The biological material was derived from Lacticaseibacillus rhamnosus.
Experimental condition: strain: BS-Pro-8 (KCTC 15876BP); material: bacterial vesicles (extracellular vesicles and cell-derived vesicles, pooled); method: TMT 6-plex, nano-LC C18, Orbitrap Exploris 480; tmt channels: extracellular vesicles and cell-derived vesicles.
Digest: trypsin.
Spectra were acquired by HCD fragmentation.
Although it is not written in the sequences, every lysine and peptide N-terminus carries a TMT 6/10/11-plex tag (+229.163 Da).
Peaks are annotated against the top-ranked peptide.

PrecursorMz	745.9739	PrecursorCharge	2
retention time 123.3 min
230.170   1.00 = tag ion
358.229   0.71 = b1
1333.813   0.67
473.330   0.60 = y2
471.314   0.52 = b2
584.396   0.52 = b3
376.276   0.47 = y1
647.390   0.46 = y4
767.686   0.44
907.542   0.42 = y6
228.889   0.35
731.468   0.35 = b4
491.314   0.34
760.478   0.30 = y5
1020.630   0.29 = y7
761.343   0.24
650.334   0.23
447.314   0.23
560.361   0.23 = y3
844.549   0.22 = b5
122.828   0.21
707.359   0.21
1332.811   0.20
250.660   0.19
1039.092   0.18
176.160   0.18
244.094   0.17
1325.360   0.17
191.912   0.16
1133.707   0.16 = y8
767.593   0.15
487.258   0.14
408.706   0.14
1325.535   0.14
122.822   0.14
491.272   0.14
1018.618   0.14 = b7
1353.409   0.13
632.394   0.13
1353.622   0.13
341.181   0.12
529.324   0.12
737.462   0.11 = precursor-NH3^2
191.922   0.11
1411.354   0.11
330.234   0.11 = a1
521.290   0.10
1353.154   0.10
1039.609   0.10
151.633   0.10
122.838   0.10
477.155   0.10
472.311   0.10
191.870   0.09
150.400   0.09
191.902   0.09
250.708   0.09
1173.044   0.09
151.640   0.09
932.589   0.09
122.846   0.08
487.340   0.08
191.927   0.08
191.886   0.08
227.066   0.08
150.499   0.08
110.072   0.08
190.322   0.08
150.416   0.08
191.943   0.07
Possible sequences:
1) QILFLSSPK | 99%
Formula: C65[13C]8H121N13[15N]2O17 | Precursor mass error: +3.9 ppm | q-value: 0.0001 | Observed mass: 1489.933 Da